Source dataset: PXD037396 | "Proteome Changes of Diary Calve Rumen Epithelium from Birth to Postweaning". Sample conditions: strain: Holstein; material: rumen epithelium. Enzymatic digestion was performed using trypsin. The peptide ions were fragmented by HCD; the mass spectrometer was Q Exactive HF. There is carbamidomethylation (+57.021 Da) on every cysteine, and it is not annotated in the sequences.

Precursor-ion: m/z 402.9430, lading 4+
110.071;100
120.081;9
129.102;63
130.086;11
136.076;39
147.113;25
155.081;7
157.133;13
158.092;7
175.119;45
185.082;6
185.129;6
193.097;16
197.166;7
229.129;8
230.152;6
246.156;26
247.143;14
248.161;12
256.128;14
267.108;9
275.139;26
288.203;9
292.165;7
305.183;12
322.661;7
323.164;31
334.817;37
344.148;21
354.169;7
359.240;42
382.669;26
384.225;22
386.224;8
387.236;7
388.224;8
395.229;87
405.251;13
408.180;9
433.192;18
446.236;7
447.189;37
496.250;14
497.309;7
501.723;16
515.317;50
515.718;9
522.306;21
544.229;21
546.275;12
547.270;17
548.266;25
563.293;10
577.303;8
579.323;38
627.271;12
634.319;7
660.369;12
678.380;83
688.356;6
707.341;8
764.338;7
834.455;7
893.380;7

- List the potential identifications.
  #1 HEERPDEHGYIAR (confidence 0.99)

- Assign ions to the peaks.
  y1+ at 175.119 | y2+ at 246.156 | y3+ at 359.240 | y4+ at 522.306 | y5+ at 579.323 | b2+ at 267.108 | b6+ at 764.338 | b6++ at 382.669 | b7+ at 893.380 | b7++ at 447.189 | b8++ at 515.718 | b8+++ at 344.148 | b9++ at 544.229 | y1-NH3+ at 158.092 | y2-NH3+ at 229.129 | imm. H at 110.071 | imm. Y at 136.076